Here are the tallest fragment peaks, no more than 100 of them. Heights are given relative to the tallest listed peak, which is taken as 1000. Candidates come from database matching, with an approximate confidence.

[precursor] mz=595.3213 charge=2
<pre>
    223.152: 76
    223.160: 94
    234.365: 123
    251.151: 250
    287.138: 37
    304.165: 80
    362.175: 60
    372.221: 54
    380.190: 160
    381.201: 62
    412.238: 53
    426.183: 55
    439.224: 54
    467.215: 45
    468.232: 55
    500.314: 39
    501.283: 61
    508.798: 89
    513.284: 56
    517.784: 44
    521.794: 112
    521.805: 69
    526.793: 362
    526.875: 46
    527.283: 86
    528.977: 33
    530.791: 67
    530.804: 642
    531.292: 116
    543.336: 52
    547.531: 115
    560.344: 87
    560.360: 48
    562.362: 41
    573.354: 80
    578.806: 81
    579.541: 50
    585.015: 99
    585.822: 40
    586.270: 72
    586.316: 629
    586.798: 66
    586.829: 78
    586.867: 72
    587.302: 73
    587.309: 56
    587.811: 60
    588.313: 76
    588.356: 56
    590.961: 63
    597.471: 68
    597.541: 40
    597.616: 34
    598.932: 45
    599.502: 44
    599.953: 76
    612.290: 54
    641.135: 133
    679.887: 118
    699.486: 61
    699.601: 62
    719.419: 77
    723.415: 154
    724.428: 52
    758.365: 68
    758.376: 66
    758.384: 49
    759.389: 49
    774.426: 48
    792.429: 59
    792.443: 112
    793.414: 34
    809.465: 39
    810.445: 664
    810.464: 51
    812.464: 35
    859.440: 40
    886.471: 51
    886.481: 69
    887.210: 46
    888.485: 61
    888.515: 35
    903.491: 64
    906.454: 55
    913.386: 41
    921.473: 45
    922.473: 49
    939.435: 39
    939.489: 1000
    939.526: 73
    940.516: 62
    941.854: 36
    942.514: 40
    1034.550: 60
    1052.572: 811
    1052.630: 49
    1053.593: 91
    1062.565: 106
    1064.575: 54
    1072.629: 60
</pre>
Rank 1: HLESYKKRE
Match confidence: secure
Modifications: none; Monoisotopic mass: 1188.6251 Da; Matched intensity: 49%; Bond coverage: 8 of 8; Source protein: Cytochrome c oxidase subunit 8A, mitochondrial (Cox8a, Q64445); Position in protein: 61-69; Taxon: Mus musculus; Neutral mass: 1188.628 Da
Peaks accounted for:
| m/z | ion |
|---|---|
| 223.15 | a_2 |
| 251.15 | b_2 |
| 287.14 | y_2-NH3 |
| 304.17 | y_2 |
| 380.19 | b_3 |
| 513.28 | b_8-NH3++ |
| 517.78 | y_8-H2O++ |
| 521.79 | b_8++ |
| 526.79 | y_8++ |
| 560.34 | y_4 |
| 586.32 | precursor-H2O++ |
| 586.80 | precursor-NH3++ |
| 587.30 | precursor-NH3++ 13C |
| 723.42 | y_5 |
| 758.38 | b_6 |
| 792.44 | y_6-H2O |
| 793.41 | y_6-NH3 |
| 810.45 | y_6 |
| 886.48 | b_7 |
| 921.47 | y_7-H2O |
| 922.47 | y_7-NH3 |
| 939.49 | y_7 |
| 1034.55 | y_8-H2O |
| 1052.57 | y_8 |

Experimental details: Sample origin: Mus musculus. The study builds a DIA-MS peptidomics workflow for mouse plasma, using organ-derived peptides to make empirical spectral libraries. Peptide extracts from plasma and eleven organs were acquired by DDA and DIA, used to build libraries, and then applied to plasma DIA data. Sample details: material: liver; extract: endogenous peptide extract. The peptides were analyzed without enzymatic digestion. Measurements were performed with timsTOF HT as the instrument.